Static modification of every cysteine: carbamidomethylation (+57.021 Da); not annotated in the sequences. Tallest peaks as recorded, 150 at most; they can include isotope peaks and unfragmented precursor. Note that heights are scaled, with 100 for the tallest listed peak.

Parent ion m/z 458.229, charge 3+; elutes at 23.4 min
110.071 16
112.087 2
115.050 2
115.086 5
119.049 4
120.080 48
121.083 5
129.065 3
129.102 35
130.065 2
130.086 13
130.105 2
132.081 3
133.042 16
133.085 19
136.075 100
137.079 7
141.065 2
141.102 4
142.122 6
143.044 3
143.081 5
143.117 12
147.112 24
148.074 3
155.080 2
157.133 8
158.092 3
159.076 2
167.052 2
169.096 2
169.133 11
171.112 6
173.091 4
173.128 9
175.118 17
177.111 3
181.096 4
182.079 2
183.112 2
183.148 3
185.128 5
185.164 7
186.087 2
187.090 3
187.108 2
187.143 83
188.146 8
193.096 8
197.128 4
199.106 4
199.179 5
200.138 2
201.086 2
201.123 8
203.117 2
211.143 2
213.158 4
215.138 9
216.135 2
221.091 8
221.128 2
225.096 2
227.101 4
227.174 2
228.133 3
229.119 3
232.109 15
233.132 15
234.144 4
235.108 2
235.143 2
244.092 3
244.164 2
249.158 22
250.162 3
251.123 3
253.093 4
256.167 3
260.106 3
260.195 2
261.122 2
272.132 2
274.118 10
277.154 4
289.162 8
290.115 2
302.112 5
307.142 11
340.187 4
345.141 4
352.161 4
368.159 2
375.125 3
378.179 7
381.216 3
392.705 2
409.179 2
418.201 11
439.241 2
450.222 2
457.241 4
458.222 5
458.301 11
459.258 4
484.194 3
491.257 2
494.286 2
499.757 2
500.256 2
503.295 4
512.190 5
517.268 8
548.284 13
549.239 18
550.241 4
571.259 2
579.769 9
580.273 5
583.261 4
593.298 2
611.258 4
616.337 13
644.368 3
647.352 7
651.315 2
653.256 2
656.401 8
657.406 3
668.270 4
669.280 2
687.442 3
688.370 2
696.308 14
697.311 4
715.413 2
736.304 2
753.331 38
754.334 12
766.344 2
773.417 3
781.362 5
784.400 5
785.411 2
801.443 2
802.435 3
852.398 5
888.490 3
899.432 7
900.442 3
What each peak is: a2 at 187.143, y1-18 at 129.102, y1 at 147.112, H immonium at 110.071, C(cam) immonium at 133.042, y5 at 548.284, y1-17 at 130.086, y2 at 307.142, b2 at 215.138, y10^2+ at 579.769, a2 isotope at 188.146, y8 at 899.432, y6 at 647.352, y3 at 378.179, int(CVDH) at 512.190, y10^2+ isotope at 580.273, int(VDH) at 352.161, b2-18 at 197.128, y8 isotope at 900.442, y9^2+ at 499.757, y1-18 isotope at 130.105, y9^2+ isotope at 500.256, y7^2+ at 392.705, int(DHVG) at 409.179, y2-17 at 290.115, y8^2+ at 450.222
Proposed sequence: TICVDHVGIACK, 0.99
Modified residues: only the fixed ones
Molecular formula: C57H97N17O18S2

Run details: Recorded for this sample: organism: human gut metagenome; material: feces (ex vivo cultured gut microbiota). Protease for the digest: trypsin. Peptides were fragmented with HCD and the spectra were recorded on Orbitrap Exploris 480.